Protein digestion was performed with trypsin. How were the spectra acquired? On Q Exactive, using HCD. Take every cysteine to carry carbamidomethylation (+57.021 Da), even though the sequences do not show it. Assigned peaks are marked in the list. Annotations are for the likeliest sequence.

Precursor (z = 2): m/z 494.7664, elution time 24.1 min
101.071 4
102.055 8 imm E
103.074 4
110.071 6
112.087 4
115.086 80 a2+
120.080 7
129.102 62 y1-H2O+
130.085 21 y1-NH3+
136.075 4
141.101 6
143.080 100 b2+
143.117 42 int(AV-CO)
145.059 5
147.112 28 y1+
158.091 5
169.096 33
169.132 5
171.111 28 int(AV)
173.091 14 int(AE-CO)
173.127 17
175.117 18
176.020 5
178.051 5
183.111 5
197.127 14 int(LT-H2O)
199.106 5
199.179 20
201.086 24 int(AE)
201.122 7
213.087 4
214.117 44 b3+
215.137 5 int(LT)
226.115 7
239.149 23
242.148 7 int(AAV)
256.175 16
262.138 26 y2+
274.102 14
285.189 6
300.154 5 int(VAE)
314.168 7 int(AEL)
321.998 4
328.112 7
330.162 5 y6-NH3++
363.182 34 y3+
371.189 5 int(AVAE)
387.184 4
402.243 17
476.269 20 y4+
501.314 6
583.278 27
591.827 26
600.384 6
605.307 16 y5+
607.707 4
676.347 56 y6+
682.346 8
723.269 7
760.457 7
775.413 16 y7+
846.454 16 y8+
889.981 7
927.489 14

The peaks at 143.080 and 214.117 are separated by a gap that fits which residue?
Gap: 71.037 | Match: alanine (A) | Residue mass: 71.037

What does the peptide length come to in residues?
10 residues long.

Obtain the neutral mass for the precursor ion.
987.518 Da, the result of (m/z minus 1.00728) times 2.

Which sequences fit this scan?
AAAVAELTDK
ID confidence: firm
Other candidates: none found

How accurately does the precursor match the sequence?
A theoretical m/z of 494.7691 puts the error at -5.5 ppm.

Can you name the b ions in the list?
b2 and b3.